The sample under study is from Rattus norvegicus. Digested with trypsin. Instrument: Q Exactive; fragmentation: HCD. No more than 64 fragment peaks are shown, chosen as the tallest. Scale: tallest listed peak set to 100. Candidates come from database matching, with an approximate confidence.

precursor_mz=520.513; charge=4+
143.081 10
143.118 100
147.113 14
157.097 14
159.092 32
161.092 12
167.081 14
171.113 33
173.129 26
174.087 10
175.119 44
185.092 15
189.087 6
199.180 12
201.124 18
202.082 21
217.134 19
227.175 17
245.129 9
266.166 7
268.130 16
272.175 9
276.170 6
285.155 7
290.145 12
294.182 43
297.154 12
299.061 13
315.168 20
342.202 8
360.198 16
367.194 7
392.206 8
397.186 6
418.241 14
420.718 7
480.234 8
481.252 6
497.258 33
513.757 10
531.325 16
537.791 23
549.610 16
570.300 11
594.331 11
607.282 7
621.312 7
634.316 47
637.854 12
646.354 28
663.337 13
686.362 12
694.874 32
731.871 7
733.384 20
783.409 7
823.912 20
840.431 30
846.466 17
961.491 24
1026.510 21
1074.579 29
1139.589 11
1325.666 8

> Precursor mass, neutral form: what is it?
2078.023 Da = 4 × (m/z − 1.00728).

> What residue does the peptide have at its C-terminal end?
R, arginine.

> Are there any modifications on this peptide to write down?
No, nothing to report.

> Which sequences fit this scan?
FPSTPSHWLWGHDLKDR
Assignment confidence: very high

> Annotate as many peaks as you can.
W immonium at 159.09, y1+ at 175.12, a2+ at 217.13, b2+ at 245.13, y4++ at 266.17, y2+ at 290.15, y5-NH3++ at 315.17, y6++ at 392.21, y3+ at 418.24, y7++ at 420.72, y8++ at 513.76, y4+ at 531.33, y13+++ at 549.61, y9++ at 570.30, internal PSTPSH at 607.28, internal PSHWL at 621.31, y5+ at 646.35, y10++ at 663.34, y11++ at 731.87, y6+ at 783.41, y13++ at 823.91, y7+ at 840.43, y8+ at 1026.51, y9+ at 1139.59, y10+ at 1325.67
Looks chimeric with: AVNSILDLVHHANR, 3+, precursor 520.29. Ions: b2+ at 171.11, b3+ at 285.16, y3+ at 360.20, y4+ at 497.26, y5+ at 634.32, y6+ at 733.38, y7+ at 846.47, y8+ at 961.49, y9+ at 1074.58